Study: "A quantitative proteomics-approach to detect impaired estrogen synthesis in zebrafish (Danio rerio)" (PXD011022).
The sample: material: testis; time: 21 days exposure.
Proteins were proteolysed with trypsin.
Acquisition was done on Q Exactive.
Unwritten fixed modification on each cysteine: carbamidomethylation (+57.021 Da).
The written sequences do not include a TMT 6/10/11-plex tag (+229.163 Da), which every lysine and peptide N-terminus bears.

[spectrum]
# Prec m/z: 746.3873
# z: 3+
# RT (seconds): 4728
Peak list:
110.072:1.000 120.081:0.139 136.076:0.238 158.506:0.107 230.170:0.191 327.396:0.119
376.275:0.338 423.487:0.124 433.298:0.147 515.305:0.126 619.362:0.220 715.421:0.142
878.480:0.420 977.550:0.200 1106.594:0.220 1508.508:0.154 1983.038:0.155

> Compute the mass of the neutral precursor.
It comes to 2236.140 Da, via (m/z − 1.00728) × 3.

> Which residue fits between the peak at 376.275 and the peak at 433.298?
Between the peaks lies a gap of 57.023, matching glycine (G), for which the residue mass is 57.021.

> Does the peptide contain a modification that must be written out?
Yes: oxidation on M11.

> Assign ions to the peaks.
110.072 immonium H; 136.076 immonium Y; 230.170 tag ion; 376.275 y1; 433.298 y2; 515.305 b3; 619.362 y4; 715.421 b5; 878.480 b6; 977.550 b7; 1106.594 b8

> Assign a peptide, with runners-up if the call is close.
VGEVTYVEHLM(ox)DGEGK
Confidence in the match: 0.99

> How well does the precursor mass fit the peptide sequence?
Since the calculated m/z is 746.3890, the error works out to -2.3 ppm.

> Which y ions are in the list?
y1, y2 and y4.

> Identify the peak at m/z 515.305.
Ion b3 is the peak at m/z 515.305: the first 3 residues (VGE), charge 1+.

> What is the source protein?
Heterogeneous nuclear ribonucleoprotein M (hnrnpm, F1R2E0), residues 72 to 87.